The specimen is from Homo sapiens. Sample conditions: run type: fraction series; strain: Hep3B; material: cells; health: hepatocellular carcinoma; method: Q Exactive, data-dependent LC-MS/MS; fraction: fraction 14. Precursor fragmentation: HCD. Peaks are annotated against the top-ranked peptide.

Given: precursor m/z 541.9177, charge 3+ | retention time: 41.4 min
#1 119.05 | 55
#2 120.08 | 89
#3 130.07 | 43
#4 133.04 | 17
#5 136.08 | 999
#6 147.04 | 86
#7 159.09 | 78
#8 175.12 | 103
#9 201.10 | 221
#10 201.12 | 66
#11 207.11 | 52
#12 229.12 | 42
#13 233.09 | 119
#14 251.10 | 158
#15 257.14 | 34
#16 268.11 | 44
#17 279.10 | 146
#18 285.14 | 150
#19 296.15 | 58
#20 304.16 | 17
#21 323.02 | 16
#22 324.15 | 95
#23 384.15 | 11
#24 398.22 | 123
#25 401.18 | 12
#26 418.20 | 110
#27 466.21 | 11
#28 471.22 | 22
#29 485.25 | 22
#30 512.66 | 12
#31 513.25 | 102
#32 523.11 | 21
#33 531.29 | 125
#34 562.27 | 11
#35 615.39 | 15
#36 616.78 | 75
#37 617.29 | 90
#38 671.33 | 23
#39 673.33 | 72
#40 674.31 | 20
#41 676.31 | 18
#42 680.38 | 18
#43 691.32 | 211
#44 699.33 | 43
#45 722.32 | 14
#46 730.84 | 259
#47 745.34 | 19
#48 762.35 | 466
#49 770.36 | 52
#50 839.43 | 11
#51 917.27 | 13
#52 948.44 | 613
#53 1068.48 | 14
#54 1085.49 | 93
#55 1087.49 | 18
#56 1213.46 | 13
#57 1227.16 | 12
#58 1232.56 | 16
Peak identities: y1 at 175.12; y2 at 304.16; y3 at 418.20; y4 at 531.29; y5 at 691.32; y6 at 762.35; y7 at 948.44; y8 at 1085.49; y9 at 1232.56; y9++ at 616.78; y10++ at 673.33; y11++ at 730.84; b2 at 279.10; b5 at 676.31; y3-NH3 at 401.18; y4-H2O++ at 257.14; y7-NH3++ at 466.21; y11-NH3++ at 722.32; a2 at 251.10; internal-DL-CO at 201.12; internal-DL at 229.12; internal-FH at 285.14; internal-HW-CO at 296.15; internal-HW at 324.15; internal-LFH at 398.22; internal-FHW at 471.22; internal-DLFH at 513.25; imm F at 120.08; imm C(cam) at 133.04; imm Y at 136.08; imm W at 159.09; y9++ iso1 at 617.29
Possible identities:
1) YDLFHWAC(+57.02)LNER, high
Formula: C74H102N20O20S
Theoretical neutral mass: 1622.7300 Da
Precursor error: +0.8 ppm
Explained intensity: 82%
Protein match: Zinc finger protein-like 1 (ZFPL1, O95159)
Precursor neutral mass: 1622.731 Da
Order not shown by the fragments: none